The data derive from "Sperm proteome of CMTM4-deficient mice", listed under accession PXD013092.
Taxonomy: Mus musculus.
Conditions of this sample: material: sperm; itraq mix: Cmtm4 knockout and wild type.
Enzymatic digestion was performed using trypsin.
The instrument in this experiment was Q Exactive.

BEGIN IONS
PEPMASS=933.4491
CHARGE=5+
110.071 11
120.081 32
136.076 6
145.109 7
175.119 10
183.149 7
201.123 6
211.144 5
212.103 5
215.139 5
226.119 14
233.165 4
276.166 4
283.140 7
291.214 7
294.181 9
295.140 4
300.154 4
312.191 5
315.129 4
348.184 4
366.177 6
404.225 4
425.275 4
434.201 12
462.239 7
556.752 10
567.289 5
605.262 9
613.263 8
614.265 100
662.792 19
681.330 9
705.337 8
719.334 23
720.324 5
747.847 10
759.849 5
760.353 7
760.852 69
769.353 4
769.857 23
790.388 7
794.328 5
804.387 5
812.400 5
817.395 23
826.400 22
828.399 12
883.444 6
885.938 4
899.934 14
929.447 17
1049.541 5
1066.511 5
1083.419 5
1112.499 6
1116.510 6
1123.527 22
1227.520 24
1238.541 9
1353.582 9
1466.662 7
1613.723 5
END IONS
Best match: (+144.10)-SSDC(+57.02)MK(+144.10)DDPITLFVALSPQGTAQGELFLDDGHTFNYQTR (0.99)
Calculated monoisotopic mass: 4662.2250 Da; Precursor error: -3.4 ppm; Intensity explained: 81%; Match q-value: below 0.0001; Source protein: Neutral alpha-glucosidase AB (Ganab, Q8BHN3); Measured neutral mass: 4662.209 Da; Residues the ladder does not order: S1-D3, C4-D7, V14-L26
Peaks accounted for:
- imm(H), 110.071
- imm(F), 120.081
- imm(Y), 136.076
- tag ion, 145.109
- y_1, 175.119
- PI-CO internal, 183.149
- LS internal, 201.123
- PI internal, 211.144
- IT internal, 215.139
- PQ internal, 226.119
- y_2, 276.166
- PQG internal, 283.140
- PIT-H2O internal, 294.181
- GEL internal, 300.154
- PIT internal, 312.191
- QGE internal, 315.129
- y_3, 404.225
- PITL internal, 425.275
- b_3, 434.201
- b_7++, 556.752
- y_4, 567.289
- b_8-H2O++, 605.262
- b_8++, 614.265
- b_9++, 662.792
- y_5, 681.330
- b_10++, 719.334
- b_11-H2O++, 760.852
- b_11++, 769.857
- b_12-H2O++, 817.395
- b_12++, 826.400
- y_6, 828.399
- b_13++, 899.934
- y_7, 929.447
- y_8, 1066.511
- b_7, 1112.499
- y_9, 1123.527
- b_8, 1227.520
- y_11, 1353.582
- y_12, 1466.662
- y_13, 1613.723